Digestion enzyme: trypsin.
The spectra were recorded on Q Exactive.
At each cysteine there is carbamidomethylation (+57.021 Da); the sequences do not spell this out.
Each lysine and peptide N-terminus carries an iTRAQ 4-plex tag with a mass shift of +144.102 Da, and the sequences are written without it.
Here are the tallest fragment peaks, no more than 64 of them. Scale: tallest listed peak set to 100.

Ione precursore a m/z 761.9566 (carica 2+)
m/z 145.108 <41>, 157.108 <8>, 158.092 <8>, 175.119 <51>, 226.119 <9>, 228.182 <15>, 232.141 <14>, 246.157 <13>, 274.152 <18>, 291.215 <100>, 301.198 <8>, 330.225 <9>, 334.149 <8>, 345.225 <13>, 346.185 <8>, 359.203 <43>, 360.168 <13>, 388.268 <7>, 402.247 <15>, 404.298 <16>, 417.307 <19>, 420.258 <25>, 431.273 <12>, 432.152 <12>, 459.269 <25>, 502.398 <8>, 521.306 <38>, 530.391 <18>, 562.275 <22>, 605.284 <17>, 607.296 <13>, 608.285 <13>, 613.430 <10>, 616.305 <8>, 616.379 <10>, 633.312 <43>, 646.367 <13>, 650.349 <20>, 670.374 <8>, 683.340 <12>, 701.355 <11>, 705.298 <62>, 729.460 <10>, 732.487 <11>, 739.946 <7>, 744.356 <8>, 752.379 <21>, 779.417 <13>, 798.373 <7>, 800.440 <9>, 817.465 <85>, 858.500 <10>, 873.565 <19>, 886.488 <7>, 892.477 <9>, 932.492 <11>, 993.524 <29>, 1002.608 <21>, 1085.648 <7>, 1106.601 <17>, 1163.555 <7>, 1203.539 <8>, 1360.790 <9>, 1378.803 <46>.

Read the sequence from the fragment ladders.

The precursor has m/z 761.9566 and charge 2+, which gives a neutral mass of 1521.899 Da.

Stepping through the y ions from the C-terminus, beginning from water plus a proton (19.018):
y1 291.215: +272.197 = K(+144.10)
y2 420.258: +129.043 = E
y3 521.306: +101.048 = T
y4 650.349: +129.043 = E
y6 892.477: +242.128 = perhaps E + L/I (order unknown)
y7 993.524: +101.047 = T
y8 1106.601: +113.077 = L/I
Remaining mass between the last y ion and MH+: 416.30 = K(+144.10) with the terminal +144.10

b-ion series, N-terminus onward, starting at 1.007 (a proton):
b1 417.307: +416.300 = K(+144.10) with the terminal +144.10
b2 530.391: +113.084 = L/I
b ion 873.565: +343.174 = residues left unassigned
b ion 1002.608: +129.043 = E
From the last b ion to the whole peptide (MH+, less water): 502.29 = residues left unassigned

Partial sequence: KLT[gap 242.128]ETEK. Mass does not tell L from I, so L stands for either.

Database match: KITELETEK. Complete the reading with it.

Gap 242.128 -> EL (242.127)
Calculated mass 1521.898 Da; observed 1521.899 Da.

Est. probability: 0.99
Assigned peaks: y1 = 291.215, cleaved tag = 145.108, y3 = 521.306, y7 = 993.524, y2 = 420.258, b6 = 1002.608, y4 = 650.349, b1 = 417.307, b5 = 873.565, b2 = 530.391, y8 = 1106.601, y2-H2O = 402.247, b3-H2O = 613.430, y6 = 892.477, a2 = 502.398, b7-H2O = 1085.648